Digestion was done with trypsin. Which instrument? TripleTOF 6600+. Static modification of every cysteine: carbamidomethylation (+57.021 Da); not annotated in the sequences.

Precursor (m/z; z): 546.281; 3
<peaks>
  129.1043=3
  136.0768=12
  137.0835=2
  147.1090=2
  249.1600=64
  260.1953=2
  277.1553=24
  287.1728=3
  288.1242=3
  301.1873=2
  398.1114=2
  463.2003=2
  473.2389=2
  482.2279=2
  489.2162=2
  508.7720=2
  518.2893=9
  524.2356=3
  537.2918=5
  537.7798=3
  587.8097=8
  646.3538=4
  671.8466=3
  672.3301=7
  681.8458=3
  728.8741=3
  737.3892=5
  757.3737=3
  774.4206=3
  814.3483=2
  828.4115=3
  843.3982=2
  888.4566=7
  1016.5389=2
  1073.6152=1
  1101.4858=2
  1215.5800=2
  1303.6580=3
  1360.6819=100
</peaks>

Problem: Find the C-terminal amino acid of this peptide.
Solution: That is lysine (K).

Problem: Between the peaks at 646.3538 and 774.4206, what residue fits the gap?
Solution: Difference 128.0668, in line with glutamine (Q) (residue mass 128.0586).

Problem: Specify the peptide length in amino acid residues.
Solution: 15 residues in total.

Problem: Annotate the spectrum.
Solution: 260.1953: y2; 518.2893: y5; 646.3538: y6; 774.4206: y7; 888.4566: y8; 1016.5389: y9; 508.7720: y9^2+; 537.2918: y10^2+; 587.8097: y11^2+; 1303.6580: y12; 1360.6819: y13; 737.3892: y14^2+; 277.1553: b2; 757.3737: y7-17; 671.8466: y13-18^2+; 672.3301: y13-17^2+; 728.8741: y14-17^2+; 249.1600: a2; 287.1728: int TGK; 136.0768: imm Y

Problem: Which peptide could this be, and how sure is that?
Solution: YIGETGKNQQGSNIK
Conf.: 0.99

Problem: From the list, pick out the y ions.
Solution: y2, y5, y6, y7, y8, y9, y10, y11, y12, y13 and y14.